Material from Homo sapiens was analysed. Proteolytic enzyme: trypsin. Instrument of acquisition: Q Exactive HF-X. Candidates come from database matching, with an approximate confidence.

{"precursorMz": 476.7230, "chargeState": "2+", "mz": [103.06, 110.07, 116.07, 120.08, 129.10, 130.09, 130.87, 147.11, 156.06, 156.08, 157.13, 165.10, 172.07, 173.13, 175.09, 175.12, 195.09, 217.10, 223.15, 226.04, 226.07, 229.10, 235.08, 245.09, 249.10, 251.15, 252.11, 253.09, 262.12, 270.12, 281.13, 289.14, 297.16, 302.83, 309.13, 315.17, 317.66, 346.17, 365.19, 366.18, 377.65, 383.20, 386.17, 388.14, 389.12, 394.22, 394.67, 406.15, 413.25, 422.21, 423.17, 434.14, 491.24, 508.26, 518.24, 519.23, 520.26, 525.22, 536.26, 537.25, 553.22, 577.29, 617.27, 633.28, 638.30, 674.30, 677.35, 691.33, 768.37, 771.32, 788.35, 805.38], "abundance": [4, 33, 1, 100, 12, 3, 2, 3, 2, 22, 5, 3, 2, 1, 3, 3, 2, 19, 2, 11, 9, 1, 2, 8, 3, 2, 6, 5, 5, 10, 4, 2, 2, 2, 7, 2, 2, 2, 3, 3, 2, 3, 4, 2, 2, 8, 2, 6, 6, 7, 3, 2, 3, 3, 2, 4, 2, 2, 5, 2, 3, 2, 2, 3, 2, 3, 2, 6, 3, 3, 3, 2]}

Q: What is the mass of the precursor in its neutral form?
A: Subtract 1.00728 from the m/z and multiply the result by 2: 951.431 Da.

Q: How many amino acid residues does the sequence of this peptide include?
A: 9 residues in total.

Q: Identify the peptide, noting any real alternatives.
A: FNGGGHINH
Posterior probability: 99%
Other possibilities: n/a

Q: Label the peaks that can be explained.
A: 110.07 = imm H | 120.08 = imm F | 156.08 = y1 | 172.07 = int NG | 195.09 = int GH | 223.15 = int HI-28 | 229.10 = int NGG | 245.09 = b2-17 | 251.15 = int HI | 252.11 = y2-18 | 253.09 = y2-17 | 262.12 = b2 | 270.12 = y2 | 289.14 = y5^2 | 309.13 = int GGGH | 317.66 = y6^2 | 346.17 = y7^2 | 365.19 = y3-18 | 366.18 = y3-17 | 383.20 = y3 | 394.67 = y8-17^2 | 422.21 = int GHIN | 520.26 = y4 | 553.22 = b6-17 | 577.29 = y5 | 617.27 = y6-17 | 674.30 = y7-17 | 691.33 = y7 | 788.35 = y8-17 | 805.38 = y8

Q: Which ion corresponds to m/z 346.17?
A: The peak at m/z 346.17 comes from y7^2, that is, the last 7 residues (GGGHINH), charge 2+.

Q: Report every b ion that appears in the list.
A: b2.

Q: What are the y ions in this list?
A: y1, y2, y3, y4, y5, y6, y7 and y8.

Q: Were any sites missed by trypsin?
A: Zero missed sites.